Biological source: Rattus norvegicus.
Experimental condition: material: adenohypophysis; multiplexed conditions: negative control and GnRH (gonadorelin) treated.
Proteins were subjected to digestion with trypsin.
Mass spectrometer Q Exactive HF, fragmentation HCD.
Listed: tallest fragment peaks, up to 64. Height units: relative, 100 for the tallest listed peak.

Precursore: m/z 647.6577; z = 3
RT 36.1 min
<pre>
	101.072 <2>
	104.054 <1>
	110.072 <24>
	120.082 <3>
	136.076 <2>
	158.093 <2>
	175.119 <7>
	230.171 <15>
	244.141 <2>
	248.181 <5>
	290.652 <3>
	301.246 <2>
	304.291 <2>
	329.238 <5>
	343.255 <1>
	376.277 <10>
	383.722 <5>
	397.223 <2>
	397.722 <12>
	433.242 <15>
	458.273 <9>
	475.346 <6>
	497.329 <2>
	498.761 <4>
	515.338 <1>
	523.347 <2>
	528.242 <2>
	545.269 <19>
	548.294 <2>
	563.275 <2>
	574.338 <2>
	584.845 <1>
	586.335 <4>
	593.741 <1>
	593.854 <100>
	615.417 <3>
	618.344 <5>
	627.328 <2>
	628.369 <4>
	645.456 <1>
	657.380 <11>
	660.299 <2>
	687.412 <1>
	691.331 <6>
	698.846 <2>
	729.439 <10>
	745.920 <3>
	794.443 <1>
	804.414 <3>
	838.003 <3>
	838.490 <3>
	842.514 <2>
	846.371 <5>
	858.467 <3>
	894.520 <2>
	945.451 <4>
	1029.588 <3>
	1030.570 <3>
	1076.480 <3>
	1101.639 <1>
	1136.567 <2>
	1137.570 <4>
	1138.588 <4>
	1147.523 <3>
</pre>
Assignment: [TMT6plex]-LGGEAHAMVWDPSGER
Certainty: 99%
Could also be: none
Formula: C81[13C]4H130N23[15N]O26S; Calculated mass: 1939.9413 Da; Mass error: +5.1 ppm; Intensity explained: 37%; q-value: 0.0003; Protein match: Aladin WD repeat nucleoporin (Aaas, A0ABK0LBY3); Protein positions: 413-428; Organism: Rattus norvegicus; Measured neutral mass: 1939.951 Da
What each peak is:
- 110.072: imm. H
- 545.269: y5
- 230.171: cleaved tag
- 433.242: b7 2+
- 397.722: b6 2+
- 657.380: b5
- 175.119: y1
- 846.371: y7
- 586.335: b4
- 945.451: y8
- 498.761: b8 2+
- 1076.480: y9
- 1147.523: y10
- 548.294: b9 2+
- 158.093: y1-NH3
- 528.242: y5-NH3
- 698.846: b11 2+
- 660.299: y6
- 343.255: b1
- 104.054: imm. M
- 794.443: b6
Probable second peptide in the scan: [TMT6plex]-EGM[Oxidation]QLISEK[TMT6plex]PETEAVVK[TMT6plex] (4+), giving y1 376.277, y2 475.346, b3 563.275, b4 691.331, b5 804.414, y8 1101.639